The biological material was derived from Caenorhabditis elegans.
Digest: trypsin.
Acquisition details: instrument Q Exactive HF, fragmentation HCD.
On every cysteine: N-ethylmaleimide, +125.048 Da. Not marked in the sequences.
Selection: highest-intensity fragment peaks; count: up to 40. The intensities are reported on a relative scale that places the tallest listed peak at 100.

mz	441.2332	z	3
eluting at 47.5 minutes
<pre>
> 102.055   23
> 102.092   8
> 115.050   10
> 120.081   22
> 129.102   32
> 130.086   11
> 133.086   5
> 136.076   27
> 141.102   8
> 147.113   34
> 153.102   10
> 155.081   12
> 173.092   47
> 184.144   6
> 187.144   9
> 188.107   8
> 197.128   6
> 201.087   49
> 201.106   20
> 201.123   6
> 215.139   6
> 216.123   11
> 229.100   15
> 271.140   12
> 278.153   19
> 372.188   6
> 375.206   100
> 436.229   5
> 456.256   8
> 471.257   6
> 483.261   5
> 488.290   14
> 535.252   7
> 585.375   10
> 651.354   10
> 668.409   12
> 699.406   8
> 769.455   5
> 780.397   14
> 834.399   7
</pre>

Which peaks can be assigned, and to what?
147.113 y1 | 278.153 y2 | 375.206 y3 | 188.107 y3++ | 488.290 y4 | 651.354 y5 | 780.397 y6 | 201.087 b2 | 834.399 b6 | 129.102 y1-H2O | 130.086 y1-NH3 | 173.092 a2 | 201.106 int PM-CO | 229.100 int PM | 372.188 int K[GG]E | 471.257 int EVK[GG] | 535.252 int K[GG]EY | 102.055 imm. E | 136.076 imm. Y

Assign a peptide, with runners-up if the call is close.
AEVK[GG]EYLPMK, probability 99%

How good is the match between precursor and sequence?
The error is +2.3 ppm relative to the theoretical m/z of 441.2322.

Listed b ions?
b2 and b6.

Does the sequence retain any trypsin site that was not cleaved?
None were missed.